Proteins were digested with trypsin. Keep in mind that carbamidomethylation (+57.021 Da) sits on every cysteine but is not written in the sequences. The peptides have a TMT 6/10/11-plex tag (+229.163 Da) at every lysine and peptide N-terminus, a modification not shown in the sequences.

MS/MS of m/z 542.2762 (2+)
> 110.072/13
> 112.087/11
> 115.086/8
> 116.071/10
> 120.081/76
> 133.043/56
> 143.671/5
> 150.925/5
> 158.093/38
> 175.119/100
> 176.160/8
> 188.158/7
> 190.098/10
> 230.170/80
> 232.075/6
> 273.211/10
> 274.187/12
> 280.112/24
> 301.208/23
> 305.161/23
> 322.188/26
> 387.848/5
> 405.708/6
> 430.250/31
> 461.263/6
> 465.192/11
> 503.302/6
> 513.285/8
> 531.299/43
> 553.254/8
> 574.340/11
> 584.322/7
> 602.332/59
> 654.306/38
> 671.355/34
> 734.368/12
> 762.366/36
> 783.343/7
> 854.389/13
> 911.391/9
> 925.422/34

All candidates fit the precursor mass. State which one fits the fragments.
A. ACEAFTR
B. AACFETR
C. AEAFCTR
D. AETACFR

AETACFR, option D. How many b and y ions match? 3 for A, 3 for B, 5 for C and 10 for D.

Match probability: 99%
Peak assignments:
175.119	y1 +R
322.188	y2 +F
553.254	y4 +AC
654.306	y5 +T
783.343	y6 +E
301.208	b1 +A
430.250	b2 +E
531.299	b3 +T
602.332	b4 +A
762.366	b5 +C
158.093	y1-NH3
305.161	y2-NH3
465.192	y3-NH3
513.285	b3-H2O
584.322	b4-H2O
273.211	a1
503.302	a3
574.340	a4
734.368	a5
232.075	int AC
112.087	R-NH3 immonium
120.081	F immonium
133.043	C(cam) immonium
230.170	cleaved tag